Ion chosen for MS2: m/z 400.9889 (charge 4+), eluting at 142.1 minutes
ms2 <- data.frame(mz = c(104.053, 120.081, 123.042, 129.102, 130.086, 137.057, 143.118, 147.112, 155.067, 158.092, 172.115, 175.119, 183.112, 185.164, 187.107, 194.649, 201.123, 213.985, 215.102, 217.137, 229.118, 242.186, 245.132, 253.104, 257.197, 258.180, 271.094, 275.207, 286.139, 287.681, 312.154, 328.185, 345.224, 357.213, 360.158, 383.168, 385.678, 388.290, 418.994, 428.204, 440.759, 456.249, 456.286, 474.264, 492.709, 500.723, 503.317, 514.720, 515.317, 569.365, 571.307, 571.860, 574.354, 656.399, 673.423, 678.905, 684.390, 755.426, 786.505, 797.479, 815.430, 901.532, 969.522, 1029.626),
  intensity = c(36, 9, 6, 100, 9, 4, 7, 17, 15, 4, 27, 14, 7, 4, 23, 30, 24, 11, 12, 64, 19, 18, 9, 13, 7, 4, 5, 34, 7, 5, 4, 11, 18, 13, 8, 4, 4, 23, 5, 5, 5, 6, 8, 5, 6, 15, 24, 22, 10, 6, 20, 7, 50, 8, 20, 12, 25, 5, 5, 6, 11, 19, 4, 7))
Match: MIDVLKDIVADIKK [99%]
Elemental formula: C72H129N17O21S; Monoisotopic mass: 1599.9270 Da; Error: -0.3 ppm; Bonds covered: 12 of 13; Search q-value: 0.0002; Measured neutral mass: 1599.926 Da; Order not shown by the fragments: M1-I2
Matched peaks:
  104.053 immonium M
  129.102 y1-H2O
  130.086 y1-NH3
  147.112 y1
  187.107 int(DV-CO)
  194.649 y3^2
  201.123 int(ID-CO)
  215.102 int(DV)
  217.137 a2
  229.118 int(ID)
  242.186 int(LK)
  245.132 b2
  257.197 y2-H2O
  258.180 y2-NH3
  275.207 y2
  286.139 int(VAD)
  287.681 y5^2
  328.185 int(IDV)
  357.213 int(LKD)
  360.158 b3
  388.290 y3
  456.249 b8-NH3^2
  503.317 y4
  515.317 y9^2
  571.860 y10^2
  574.354 y5
  656.399 y6-NH3
  673.423 y6
  678.905 y12^2
  786.505 y7
  815.430 b7
  901.532 y8
  1029.626 y9

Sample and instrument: Sample conditions: organism: microbial mat metagenome (Epsilon- and Gammaproteobacteria); material: filamentous microbial biofilm; setting: shallow-water marine gas vent, about 3 m depth; extract: total protein, Laemmli buffer and urea, in-gel trypsin digest; method: label-free nanoLC-MS/MS, C18, Q Exactive HF, data-dependent acquisition. The enzyme used for digestion was trypsin.